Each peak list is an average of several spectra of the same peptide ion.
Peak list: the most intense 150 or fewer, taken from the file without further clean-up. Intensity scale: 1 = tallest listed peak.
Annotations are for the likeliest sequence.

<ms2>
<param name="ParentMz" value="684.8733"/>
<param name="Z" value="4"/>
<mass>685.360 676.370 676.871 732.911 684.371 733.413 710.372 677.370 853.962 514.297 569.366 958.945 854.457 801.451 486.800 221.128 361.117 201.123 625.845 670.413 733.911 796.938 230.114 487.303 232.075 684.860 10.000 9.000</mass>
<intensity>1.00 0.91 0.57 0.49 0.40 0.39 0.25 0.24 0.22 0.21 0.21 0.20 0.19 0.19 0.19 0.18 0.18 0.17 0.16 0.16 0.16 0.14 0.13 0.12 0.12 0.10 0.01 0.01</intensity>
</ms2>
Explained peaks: y8++ (486.800); y10++ +YD (625.845); y11++ +T (676.370); y12++ +I (732.911); y13++ +Q (796.938); y14++ +N (853.962); b5 (569.366); b6 +T (670.413); b7 +M (801.451); int. VT (201.123); int. TQ (230.114); y8++ 13C (487.303); y11++ 13C (676.871); y11++ 13C2 (677.370); y12++ 13C (733.413); y12++ 13C2 (733.911); y14++ 13C (854.457)
Possible identities: {"KLVDITMTQNQITYDRLNVTLTR": "90%"}
Molecular formula: C118H202N34O38S
Calculated mass: 2735.4640 Da
Bond coverage: 9 of 22
Source protein: Arginine--tRNA ligase (argS, P11875)
Protein's organism: Escherichia coli

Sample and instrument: Species of origin: Escherichia coli. Spectra were acquired by HCD fragmentation.